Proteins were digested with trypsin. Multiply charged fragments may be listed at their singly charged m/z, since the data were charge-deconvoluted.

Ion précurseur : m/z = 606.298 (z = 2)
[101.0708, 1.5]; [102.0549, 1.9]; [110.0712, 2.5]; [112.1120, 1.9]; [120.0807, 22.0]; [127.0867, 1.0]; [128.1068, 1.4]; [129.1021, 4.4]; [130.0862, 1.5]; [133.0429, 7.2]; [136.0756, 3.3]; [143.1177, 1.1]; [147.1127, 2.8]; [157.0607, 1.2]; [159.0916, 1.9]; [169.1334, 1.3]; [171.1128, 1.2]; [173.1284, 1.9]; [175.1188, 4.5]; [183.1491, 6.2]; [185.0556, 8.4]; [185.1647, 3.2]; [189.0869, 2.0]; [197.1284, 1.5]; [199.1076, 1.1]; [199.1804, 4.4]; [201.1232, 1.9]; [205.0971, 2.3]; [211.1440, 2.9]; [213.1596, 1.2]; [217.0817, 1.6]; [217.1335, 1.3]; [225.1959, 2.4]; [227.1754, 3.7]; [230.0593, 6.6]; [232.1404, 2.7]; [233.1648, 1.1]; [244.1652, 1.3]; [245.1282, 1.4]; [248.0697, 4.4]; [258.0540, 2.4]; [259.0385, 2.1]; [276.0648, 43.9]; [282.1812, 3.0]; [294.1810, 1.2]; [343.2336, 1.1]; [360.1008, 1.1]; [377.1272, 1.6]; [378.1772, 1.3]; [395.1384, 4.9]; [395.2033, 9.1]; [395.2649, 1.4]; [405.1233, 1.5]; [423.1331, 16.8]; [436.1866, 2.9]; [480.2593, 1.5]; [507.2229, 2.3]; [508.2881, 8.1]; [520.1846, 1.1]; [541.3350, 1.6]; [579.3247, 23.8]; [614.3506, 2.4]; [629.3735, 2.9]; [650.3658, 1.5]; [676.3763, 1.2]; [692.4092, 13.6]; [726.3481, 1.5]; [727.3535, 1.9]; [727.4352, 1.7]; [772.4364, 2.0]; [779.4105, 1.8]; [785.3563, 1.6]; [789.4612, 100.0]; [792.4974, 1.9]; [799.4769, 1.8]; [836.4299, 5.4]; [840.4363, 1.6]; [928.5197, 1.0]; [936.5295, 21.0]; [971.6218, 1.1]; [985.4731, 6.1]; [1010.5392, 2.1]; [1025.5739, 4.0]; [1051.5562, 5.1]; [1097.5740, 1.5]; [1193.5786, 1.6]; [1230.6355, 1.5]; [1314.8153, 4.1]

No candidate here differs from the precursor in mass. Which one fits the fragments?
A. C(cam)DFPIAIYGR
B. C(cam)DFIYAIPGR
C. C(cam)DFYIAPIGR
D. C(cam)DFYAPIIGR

Option: A; peptide: C(cam)DFPIAIYGR.

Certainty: almost certain
Annotated peaks: imm(F) (120.08), a1 (133.04), imm(Y) (136.08), y1 (175.12), int PI-CO (183.15), int PI (211.14), int FP-CO (217.13), y2 (232.14), int FP (245.13), a2 (248.07), b2-H2O (258.05), b2 (276.06), int PIA (282.18), y3-NH3 (378.18), a3 (395.14), y3 (395.20), int PIAI (395.26), b3-H2O (405.12), b3 (423.13), y4 (508.29), b4 (520.18), y5 (579.32), y6 (692.41), y7-NH3 (772.44), y7 (789.46), y8 (936.53), y9 (1051.56)